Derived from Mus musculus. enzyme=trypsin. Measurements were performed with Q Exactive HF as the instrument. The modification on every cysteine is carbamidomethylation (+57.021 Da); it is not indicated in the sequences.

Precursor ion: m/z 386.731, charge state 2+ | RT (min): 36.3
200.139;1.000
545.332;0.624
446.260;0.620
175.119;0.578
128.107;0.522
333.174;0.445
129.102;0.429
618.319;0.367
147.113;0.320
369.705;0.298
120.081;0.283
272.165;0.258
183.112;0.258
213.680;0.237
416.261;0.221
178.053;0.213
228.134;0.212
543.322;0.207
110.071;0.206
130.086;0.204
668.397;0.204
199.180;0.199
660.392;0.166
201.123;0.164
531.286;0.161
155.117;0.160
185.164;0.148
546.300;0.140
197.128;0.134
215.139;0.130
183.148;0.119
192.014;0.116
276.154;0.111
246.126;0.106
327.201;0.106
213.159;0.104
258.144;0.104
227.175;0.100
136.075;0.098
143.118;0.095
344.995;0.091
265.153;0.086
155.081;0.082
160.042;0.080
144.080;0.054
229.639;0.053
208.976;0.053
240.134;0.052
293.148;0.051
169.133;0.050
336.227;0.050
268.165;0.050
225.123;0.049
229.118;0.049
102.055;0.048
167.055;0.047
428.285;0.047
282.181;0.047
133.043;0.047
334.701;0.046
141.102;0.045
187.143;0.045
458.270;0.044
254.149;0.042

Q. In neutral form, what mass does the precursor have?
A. From (m/z − 1.00728) × 2 we get 771.447 Da.

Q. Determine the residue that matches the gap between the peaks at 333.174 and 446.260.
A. Between the peaks lies a gap of 113.086, matching leucine or isoleucine (L/I), for which the residue mass is 113.084.

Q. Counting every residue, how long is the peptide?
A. Its length is 7 residues.

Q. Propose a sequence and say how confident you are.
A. NLVLGEK, probability 99%

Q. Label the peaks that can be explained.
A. a2 200.139 | y5 545.332 | y4 446.260 | y3 333.174 | y1-H2O 129.102 | y1 147.113 | b2 228.134 | y1-NH3 130.086 | y2 276.154 | b3 327.201 | y2-H2O 258.144 | immonium E 102.055

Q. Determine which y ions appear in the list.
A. y1, y2, y3, y4 and y5.